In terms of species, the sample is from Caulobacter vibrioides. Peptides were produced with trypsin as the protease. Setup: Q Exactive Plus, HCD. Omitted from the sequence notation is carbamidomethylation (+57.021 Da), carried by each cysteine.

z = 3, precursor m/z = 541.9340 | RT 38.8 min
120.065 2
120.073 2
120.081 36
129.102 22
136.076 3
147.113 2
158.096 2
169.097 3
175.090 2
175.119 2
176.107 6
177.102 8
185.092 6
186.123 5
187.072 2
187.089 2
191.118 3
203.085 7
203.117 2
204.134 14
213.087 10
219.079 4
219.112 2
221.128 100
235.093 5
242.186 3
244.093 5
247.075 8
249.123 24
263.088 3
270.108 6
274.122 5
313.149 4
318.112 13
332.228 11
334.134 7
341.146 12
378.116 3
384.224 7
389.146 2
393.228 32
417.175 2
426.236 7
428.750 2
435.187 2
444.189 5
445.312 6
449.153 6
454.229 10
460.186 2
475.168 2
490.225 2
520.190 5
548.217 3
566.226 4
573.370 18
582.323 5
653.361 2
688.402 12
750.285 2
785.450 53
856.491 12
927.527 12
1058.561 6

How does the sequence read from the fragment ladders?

The precursor at m/z 541.9340, charge 3+, has a neutral mass of 1622.780 Da.

From the C-terminus, the y series, with water plus one proton (19.018) as its origin:
y1 147.113: +128.095 = K
y2 204.134: +57.021 = G
y3 332.228: +128.094 = K
y4 445.312: +113.084 = L/I
y(n) 573.370: +128.058 = maybe Q, or A + G; order not shown
y(n) 688.402: +115.032 = D
y(n) 785.450: +97.048 = P
y(n) 856.491: +71.041 = A
y(n) 927.527: +71.036 = A
y(n) 1058.561: +131.034 = M
Last y ion to MH+: 565.23 = a gap (residues unknown)

b ions read from the N-terminal end; the starting point is a proton (1.007):
b2 249.123: +248.116 = maybe F + T; order not shown
b(n) 435.187: +186.064 = maybe W, or A + D, or E + G; order not shown
b(n) 566.226: +131.039 = M

Sequence with mass gaps: (248.116 Da)(186.064 Da)MMAAPD(128.058 Da)LKGK. L stands for leucine or isoleucine, which have the same mass.

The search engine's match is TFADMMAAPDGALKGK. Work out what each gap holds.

TF accounts for the 248.116 gap (calc. 248.116).
AD accounts for the 186.064 gap (calc. 186.064).
GA accounts for the 128.058 gap (calc. 128.059).
Its calculated mass is 1622.780 Da, and the precursor gives 1622.780.

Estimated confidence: 0.99
Peak labels: y1 = 147.113 | y2 = 204.134 | y3 = 332.228 | y4 = 445.312 | y6 = 573.370 | y7 = 688.402 | y8 = 785.450 | y8^2 = 393.228 | y9 = 856.491 | y9^2 = 428.750 | y10 = 927.527 | y11 = 1058.561 | b2 = 249.123 | b4 = 435.187 | b5 = 566.226 | y1-H2O = 129.102 | y2-H2O = 186.123 | y8-H2O^2 = 384.224 | b4-H2O = 417.175 | b5-H2O = 548.217 | b7-H2O = 750.285 | a2 = 221.128 | internal AP = 169.097 | internal MA-CO = 175.090 | internal PD-CO = 185.092 | internal AD = 187.072 | internal FA-CO = 191.118 | internal MA = 203.085 | internal PD = 213.087 | internal DM-CO = 219.079 | internal FA = 219.112 | internal MM-CO = 235.093 | internal LK = 242.186 | internal DGA = 244.093 | internal DM = 247.075 | internal MM = 263.088 | internal PDG = 270.108 | internal MAA = 274.122 | internal ADM = 318.112 | internal APDG = 341.146 | internal DMM = 378.116 | internal ADMM = 449.153 | internal PDGAL = 454.229 | internal PDGALK = 582.323 | immonium F = 120.081